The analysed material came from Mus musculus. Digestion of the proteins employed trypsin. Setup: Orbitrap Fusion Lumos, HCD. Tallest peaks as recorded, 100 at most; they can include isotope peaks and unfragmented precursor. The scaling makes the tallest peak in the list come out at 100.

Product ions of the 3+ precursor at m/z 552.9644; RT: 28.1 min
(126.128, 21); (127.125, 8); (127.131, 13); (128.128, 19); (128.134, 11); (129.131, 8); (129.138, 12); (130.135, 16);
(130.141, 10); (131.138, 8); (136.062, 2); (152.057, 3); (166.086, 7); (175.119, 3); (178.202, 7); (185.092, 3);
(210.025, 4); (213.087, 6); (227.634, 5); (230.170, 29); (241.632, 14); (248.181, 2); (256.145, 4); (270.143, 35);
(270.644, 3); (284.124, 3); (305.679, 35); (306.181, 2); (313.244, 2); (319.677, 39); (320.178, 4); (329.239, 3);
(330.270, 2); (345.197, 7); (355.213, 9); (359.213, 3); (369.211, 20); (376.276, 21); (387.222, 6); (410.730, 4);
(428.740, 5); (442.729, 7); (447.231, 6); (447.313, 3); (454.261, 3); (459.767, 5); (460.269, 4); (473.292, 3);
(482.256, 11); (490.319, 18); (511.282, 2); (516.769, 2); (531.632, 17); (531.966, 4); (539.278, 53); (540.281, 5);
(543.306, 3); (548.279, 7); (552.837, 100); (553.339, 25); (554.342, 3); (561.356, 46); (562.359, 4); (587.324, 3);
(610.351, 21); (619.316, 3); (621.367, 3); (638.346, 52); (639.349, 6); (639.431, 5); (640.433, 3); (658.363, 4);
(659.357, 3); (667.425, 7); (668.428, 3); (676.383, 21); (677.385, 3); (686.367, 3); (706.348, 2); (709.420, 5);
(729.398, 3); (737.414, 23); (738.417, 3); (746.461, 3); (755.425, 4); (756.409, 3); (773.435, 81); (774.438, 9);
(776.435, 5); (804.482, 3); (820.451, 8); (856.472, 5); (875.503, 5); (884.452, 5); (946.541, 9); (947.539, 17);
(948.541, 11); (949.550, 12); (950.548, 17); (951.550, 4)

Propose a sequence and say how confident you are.
[+229.1629]-N[+0.9840]HGVVM[+15.9949]PDANK[+229.1629]
Match confidence: 99%

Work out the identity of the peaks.
773.435 = y5; 539.278 = b3; 638.346 = b4; 561.356 = y3; 319.677 = b4++; 270.143 = b3++; 230.170 = cleaved tag; 737.414 = b5; 376.276 = y1; 126.128 = reporter; 676.383 = y4; 610.351 = a4; 369.211 = b5++; 128.128 = reporter; 490.319 = y2; 531.632 = prec-CH4SO+++; 130.135 = reporter; 241.632 = b2++; 127.131 = reporter; 129.138 = reporter; 128.134 = reporter; 482.256 = b2; 130.141 = reporter; 774.438 = y5 M+1; 129.131 = reporter; 820.451 = b6-CH4SO; 127.125 = reporter; 131.138 = reporter; 345.197 = b1; 442.729 = b6++; 213.087 = internal PD; 387.222 = y5++; 639.349 = b4 M+1; 540.281 = b3 M+1; 856.472 = y6-CH4SO; 709.420 = a5; 884.452 = b6; 320.178 = b4++ M+1; 755.425 = y5-H2O; 562.359 = y3 M+1; 531.966 = prec-CH4SO+++ M+1; 473.292 = y2-NH3; 185.092 = internal PD-CO; 756.409 = y5-NH3; 270.644 = b3++ M+1; 454.261 = a2; 284.124 = internal PDA; 659.357 = y4-NH3; 738.417 = b5 M+1; 677.385 = y4 M+1; 511.282 = a3

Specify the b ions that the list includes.
b1, b2, b3, b4, b5 and b6.

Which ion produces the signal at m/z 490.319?
That's y2 at m/z 490.319, in other words the last 2 residues (NK), charge 1+.